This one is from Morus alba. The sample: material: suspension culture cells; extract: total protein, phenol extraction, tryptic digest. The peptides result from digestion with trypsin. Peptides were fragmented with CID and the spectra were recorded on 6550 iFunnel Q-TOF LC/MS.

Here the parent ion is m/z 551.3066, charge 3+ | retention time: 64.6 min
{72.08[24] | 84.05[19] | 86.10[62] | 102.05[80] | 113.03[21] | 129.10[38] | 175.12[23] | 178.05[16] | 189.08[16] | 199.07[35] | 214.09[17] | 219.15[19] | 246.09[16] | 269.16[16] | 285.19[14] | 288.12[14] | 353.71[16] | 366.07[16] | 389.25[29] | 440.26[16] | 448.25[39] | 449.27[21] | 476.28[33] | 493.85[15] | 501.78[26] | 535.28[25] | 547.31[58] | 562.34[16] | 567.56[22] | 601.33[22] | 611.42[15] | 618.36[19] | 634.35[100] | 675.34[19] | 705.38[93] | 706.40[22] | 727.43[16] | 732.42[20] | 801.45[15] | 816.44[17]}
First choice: IK(carb)YIGLSEASASTIR
Probability correct: 75%
Other candidates: (carb)-IKYIGLSEASASTIR (confidence 15%)
Peak identities, taking the likeliest candidate: 634.35 (y6+); 705.38 (y7+); 102.05 (E immonium); 86.10 (L/I immonium); 547.31 (y5+); 448.25 (b3+); 476.28 (y4+); 389.25 (y3+); 175.12 (y1+); 601.33 (b5-NH3+); 618.36 (b5+); 84.05 (E-H2O immonium); 801.45 (b7-NH3+); 285.19 (b2+); 288.12 (internal SEA)